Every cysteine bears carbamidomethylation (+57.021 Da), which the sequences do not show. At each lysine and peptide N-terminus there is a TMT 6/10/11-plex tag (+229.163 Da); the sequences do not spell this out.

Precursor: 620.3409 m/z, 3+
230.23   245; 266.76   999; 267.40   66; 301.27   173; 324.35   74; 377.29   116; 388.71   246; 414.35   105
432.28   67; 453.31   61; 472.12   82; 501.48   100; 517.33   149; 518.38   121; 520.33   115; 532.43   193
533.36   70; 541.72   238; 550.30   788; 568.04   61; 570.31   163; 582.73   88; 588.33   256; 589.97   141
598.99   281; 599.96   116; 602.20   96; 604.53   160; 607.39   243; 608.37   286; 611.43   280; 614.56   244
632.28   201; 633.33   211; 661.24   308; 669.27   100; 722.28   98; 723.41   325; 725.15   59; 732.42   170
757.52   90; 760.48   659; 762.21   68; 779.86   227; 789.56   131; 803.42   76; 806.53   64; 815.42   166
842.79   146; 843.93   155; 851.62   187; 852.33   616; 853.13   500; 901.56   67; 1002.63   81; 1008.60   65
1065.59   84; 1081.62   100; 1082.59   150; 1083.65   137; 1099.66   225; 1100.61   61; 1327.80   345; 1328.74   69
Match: AISCVPPEEDKR
Confidence in the match: confident
PTMs: only the fixed ones
Precursor mass error: -0.8 ppm
Source protein: Uncharacterized protein (PAPYR_11591, A0ABQ8U3E5)
Species: Paratrimastix pyriformis
Peak assignments:
266.76 y2 2+
301.27 b1
324.35 y3 2+
414.35 b2
453.31 y5 2+
532.43 y2
550.30 y7 2+
614.56 prec-H2O 3+
661.24 b4
723.41 y10 2+
760.48 b5
779.86 y11 2+
1002.63 y6
1065.59 b8-H2O
1081.62 y7-H2O
1082.59 y7-NH3
1099.66 y7
1100.61 y7 M+1
1327.80 b10
1328.74 b10 M+1

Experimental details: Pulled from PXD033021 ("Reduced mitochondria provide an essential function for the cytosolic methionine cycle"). Biological source: Paratrimastix pyriformis. Recorded for this sample: material: cells; tmt channels: differential centrifugation subcellular fractions (LOPIT). Protein cleavage by trypsin. Instrument = Orbitrap Fusion; fragmentation = CID. Expect fragment mass errors of up to 0.5 m/z.